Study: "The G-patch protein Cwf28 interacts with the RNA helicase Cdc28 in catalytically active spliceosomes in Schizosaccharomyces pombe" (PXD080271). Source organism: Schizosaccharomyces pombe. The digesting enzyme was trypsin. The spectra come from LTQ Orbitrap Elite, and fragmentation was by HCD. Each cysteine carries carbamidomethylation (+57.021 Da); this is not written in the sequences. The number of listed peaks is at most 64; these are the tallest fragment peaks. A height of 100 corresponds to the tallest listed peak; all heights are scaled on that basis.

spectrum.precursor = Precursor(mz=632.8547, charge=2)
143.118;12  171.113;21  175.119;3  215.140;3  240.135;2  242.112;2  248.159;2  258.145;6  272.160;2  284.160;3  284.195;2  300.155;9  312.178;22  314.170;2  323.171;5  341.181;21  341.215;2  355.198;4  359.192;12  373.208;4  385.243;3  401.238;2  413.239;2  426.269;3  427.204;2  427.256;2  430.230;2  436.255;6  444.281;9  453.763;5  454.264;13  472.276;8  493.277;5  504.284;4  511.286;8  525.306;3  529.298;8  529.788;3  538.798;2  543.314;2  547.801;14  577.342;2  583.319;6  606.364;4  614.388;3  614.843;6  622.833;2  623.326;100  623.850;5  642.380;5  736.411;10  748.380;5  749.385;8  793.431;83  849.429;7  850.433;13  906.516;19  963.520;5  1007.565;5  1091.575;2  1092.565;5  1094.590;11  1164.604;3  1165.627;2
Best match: VASTIGIPVDHR (99%)
Chemical formula: C55H93N17O17
Monoisotopic mass: 1263.6935 Da
Backbone bonds with an ion: 10 of 11
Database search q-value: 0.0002
Protein match: Large ribosomal subunit protein eL13 (rpl13, O74175)
Protein's organism: Schizosaccharomyces pombe
Neutral mass: 1263.695 Da
Residues the ladder does not order: P8-V9
Explained peaks: 175.12 y1; 312.18 y2; 427.20 y3; 623.33 y5; 736.41 y6; 793.43 y7; 906.52 y8; 453.76 y8++; 1007.57 y9; 504.28 y9++; 1094.59 y10; 547.80 y10++; 1165.63 y11; 583.32 y11++; 171.11 b2; 258.15 b3; 359.19 b4; 472.28 b5; 529.30 b6; 642.38 b7; 538.80 y10-H2O++; 240.14 b3-H2O; 341.18 b4-H2O; 454.26 b5-H2O; 511.29 b6-H2O; 143.12 a2; 444.28 a5; 614.39 a7; 623.85 parent-H2O++; 215.14 internal TI; 272.16 internal TIG; 284.20 internal IGI; 373.21 internal ASTI; 385.24 internal TIGI
Likely co-fragmented peptide: VAELTGDSQLTK (2+), giving 248.16 y2; 300.16 b3; 413.24 b4; 748.38 y7; 849.43 y8